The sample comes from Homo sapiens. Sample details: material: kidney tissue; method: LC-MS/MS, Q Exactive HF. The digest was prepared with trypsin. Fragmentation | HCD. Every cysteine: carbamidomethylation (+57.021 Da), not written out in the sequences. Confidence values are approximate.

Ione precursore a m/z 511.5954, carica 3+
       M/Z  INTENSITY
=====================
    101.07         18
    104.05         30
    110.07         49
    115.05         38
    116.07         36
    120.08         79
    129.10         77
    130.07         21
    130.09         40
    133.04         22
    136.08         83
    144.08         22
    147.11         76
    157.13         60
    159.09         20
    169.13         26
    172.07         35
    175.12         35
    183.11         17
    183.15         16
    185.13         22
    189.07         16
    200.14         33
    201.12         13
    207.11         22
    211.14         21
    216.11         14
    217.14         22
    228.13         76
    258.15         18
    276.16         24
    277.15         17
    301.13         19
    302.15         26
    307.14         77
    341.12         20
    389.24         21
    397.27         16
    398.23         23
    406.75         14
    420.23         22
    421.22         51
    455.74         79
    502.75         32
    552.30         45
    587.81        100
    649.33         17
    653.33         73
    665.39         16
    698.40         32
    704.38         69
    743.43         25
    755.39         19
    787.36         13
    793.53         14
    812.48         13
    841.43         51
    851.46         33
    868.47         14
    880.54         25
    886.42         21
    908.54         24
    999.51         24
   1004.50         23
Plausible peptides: {"(carb)-ALMGLYHGQVLCK": "high, 99%"}
Modified residues: carbamylation on the N-terminus | Theoretical neutral mass: 1531.7639 Da | Intensity explained: 53% | Bonds covered: 10 of 12 | Protein: Trifunctional enzyme subunit alpha, mitochondrial (HADHA, P40939) | Residues: 338-350 | Species: Homo sapiens | Neutral mass: 1531.764 Da | Order taken from the database: G4-L5, Q9-V10
Fragment assignments: 147.11 y(1) +K, 307.14 y(2) +C, 420.23 y(3) +L, 704.38 y(6) +GQV, 841.43 y(7) +H, 421.22 y(7)(2+), 1004.50 y(8) +Y, 502.75 y(8)(2+), 587.81 y(10)(2+) +GL, 653.33 y(11)(2+) +M, 115.05 b(1) +(carb)-A, 228.13 b(2) +L, 886.42 b(8), 129.10 y(1)-18, 130.09 y(1)-17, 200.14 a(2), 189.07 internal-MG, 277.15 internal-LY, 301.13 internal-YH, 302.15 internal-LMG, 101.07 imm. Q, 104.05 imm. M, 110.07 imm. H, 133.04 imm. C(cam), 136.08 imm. Y